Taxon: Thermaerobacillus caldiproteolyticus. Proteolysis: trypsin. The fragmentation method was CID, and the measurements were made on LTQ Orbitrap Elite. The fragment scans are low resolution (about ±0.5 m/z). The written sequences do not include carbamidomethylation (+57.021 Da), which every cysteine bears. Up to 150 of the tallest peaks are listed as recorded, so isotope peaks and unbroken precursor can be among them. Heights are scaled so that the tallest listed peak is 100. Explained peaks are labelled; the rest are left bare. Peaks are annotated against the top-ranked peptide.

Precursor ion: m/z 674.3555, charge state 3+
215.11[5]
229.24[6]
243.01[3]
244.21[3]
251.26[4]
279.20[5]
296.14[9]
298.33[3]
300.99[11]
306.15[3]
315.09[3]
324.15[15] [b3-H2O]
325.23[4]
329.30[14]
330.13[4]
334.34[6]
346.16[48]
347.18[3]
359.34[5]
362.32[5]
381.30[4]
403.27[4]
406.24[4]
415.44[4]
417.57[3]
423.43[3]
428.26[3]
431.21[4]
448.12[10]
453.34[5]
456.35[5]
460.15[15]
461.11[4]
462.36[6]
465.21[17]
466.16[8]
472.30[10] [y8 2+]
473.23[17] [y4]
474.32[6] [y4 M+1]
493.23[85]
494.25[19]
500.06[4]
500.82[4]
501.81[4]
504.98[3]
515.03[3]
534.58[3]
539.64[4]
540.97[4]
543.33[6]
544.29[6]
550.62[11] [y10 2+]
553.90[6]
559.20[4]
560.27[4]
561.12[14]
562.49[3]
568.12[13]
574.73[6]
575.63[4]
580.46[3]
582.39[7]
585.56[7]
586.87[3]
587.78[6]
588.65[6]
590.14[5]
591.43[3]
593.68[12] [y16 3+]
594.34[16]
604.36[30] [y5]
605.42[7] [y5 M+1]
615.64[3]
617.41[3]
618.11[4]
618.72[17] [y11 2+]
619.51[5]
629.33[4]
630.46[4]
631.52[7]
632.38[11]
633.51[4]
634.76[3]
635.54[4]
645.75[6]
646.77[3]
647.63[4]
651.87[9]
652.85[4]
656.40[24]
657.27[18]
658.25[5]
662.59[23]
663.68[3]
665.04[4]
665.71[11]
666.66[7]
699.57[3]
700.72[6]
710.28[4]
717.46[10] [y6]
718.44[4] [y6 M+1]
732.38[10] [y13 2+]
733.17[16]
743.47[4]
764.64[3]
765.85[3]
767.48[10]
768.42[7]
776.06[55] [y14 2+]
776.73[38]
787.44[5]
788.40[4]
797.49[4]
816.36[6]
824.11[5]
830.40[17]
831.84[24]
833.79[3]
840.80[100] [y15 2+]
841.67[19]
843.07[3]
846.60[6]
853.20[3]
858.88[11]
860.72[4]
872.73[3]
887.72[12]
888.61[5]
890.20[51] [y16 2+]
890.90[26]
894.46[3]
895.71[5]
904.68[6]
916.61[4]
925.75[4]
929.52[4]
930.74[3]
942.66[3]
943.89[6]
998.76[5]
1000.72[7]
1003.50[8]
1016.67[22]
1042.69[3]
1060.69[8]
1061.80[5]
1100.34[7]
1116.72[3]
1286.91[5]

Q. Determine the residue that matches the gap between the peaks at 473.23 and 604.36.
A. The peaks are 131.13 apart, matching methionine (M) with residue mass 131.04.

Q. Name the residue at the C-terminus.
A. Arginine, symbol R.

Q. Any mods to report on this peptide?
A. Modifications to report: none.

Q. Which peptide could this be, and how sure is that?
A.
* ELVESNLHVGPELMNALR, very strong, 99%